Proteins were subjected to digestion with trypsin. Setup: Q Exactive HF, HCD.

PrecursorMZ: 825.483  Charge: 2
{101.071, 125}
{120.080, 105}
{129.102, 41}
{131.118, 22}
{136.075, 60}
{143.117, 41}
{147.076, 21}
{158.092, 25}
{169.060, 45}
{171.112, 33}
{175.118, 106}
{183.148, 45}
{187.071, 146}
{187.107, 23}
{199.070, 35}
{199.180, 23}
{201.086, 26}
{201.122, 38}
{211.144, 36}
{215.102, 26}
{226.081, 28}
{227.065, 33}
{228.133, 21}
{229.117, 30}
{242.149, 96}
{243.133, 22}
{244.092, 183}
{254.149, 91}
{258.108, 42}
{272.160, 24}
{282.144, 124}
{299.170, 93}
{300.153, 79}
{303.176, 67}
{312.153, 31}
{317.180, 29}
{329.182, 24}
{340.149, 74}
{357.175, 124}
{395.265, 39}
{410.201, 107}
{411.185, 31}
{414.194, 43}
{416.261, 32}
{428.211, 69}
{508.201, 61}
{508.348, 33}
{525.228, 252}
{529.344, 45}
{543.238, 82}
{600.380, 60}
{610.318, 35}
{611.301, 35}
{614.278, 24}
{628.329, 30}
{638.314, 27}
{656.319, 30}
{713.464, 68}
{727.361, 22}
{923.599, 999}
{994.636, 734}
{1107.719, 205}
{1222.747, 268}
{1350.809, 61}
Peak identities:
- 175.118: y1
- 303.176: y3
- 416.261: y4
- 529.344: y5
- 600.380: y6
- 713.464: y7
- 923.599: y9
- 994.636: y10
- 1107.719: y11
- 1222.747: y12
- 1350.809: y13
- 187.071: b2
- 300.153: b3
- 428.211: b4
- 543.238: b5
- 656.319: b6
- 727.361: b7
- 158.092: y1-17
- 169.060: b2-18
- 282.144: b3-18
- 410.201: b4-18
- 411.185: b4-17
- 525.228: b5-18
- 638.314: b6-18
- 272.160: a3
- 628.329: a6
- 143.117: internal GL-28
- 171.112: internal GL
- 183.148: internal PI-28
- 201.122: internal DI-28
- 211.144: internal PI
- 229.117: internal DI
- 242.149: internal LQ
- 244.092: internal QD
- 299.170: internal GLQ
- 357.175: internal LQD
- 395.265: internal IAPI
- 414.194: internal GLQD
- 508.348: internal PILAL
- 101.071: immonium Q
Putative peptide: EGLQDIAPILALLGAR, 99%
Modifications: none; Theoretical neutral mass: 1648.9512 Da; Share of listed intensity explained: 83%; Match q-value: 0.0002; Stretches of unproven order: E1-G2, P8-I9, G14-A15